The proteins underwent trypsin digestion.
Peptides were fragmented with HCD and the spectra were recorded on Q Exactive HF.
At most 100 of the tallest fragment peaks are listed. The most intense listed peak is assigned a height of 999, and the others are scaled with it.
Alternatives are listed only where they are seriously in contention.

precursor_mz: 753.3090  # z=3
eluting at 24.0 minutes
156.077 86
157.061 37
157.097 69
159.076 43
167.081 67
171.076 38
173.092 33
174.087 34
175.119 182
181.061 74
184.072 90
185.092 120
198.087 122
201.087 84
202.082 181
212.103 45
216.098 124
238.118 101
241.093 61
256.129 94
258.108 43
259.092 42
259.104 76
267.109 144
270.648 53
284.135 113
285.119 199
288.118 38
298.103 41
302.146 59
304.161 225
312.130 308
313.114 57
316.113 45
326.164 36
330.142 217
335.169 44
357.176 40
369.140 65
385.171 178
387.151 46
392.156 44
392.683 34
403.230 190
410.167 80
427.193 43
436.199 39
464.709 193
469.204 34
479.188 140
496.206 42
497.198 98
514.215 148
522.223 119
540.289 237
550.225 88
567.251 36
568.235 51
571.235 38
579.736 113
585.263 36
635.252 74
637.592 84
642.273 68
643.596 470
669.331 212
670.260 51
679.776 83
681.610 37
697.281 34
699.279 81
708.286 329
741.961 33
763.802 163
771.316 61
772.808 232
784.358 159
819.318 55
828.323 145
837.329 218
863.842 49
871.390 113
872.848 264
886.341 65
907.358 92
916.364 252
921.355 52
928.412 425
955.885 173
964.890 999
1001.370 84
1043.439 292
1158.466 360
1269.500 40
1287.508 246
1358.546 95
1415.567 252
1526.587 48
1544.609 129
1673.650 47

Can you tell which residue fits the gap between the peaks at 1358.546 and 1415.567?
The gap amounts to 57.021; the matching residue is glycine (G) at residue mass 57.021.

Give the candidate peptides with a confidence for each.
AGSNPSAEEGAEDDGSDEHVER
Estimated probability: 99%
Other possibilities: none close

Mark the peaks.
- 157.097: int(PS-CO)
- 159.076: int(SA)
- 167.081: int(PS-H2O)
- 173.092: int(AE-CO)
- 174.087: int(SN-CO)
- 175.119: y1
- 184.072: int(SN-H2O)
- 185.092: int(PS)
- 198.087: b3-H2O
- 201.087: int(AE)
- 202.082: int(SN)
- 212.103: int(NP)
- 216.098: b3
- 238.118: int(PSA-H2O)
- 241.093: int(GSN-H2O)
- 256.129: int(PSA)
- 258.108: int(EGA)
- 259.092: int(EE)
- 259.104: int(GSN)
- 267.109: int(EH)
- 270.648: y4++
- 288.118: int(SAE)
- 298.103: int(EEG-H2O)
- 302.146: a4
- 304.161: y2
- 312.130: b4-H2O
- 313.114: b4-NH3
- 316.113: int(EEG)
- 326.164: y5-H2O++
- 330.142: b4
- 335.169: y5++
- 385.171: int(PSAE)
- 387.151: int(AEEG)
- 392.683: y6++
- 403.230: y3
- 410.167: b5-NH3
- 427.193: b5
- 436.199: y7++
- 464.709: y8++
- 497.198: b6-NH3
- 514.215: int(PSAEE)
- 522.223: y9++
- 540.289: y4
- 567.251: b7-H2O
- 568.235: b7-NH3
- 571.235: int(PSAEEG)
- 579.736: y10++
- 585.263: b7
- 635.252: y11-H2O++
- 669.331: y5
- 679.776: y12++
- 681.610: y19+++
- 697.281: b8-NH3
- 699.279: y13-H2O++
- 708.286: y13++
- 763.802: y14-H2O++
- 772.808: y14++
- 784.358: y6
- 828.323: y15-H2O++
- 837.329: y15++
- 863.842: y16-H2O++
- 871.390: y7
- 872.848: y16++
- 907.358: y17-H2O++
- 916.364: y17++
- 928.412: y8
- 955.885: y18-H2O++
- 964.890: y18++
- 1043.439: y9
- 1158.466: y10
- 1269.500: y11-H2O
- 1287.508: y11
- 1358.546: y12
- 1415.567: y13
- 1526.587: y14-H2O
- 1544.609: y14
- 1673.650: y15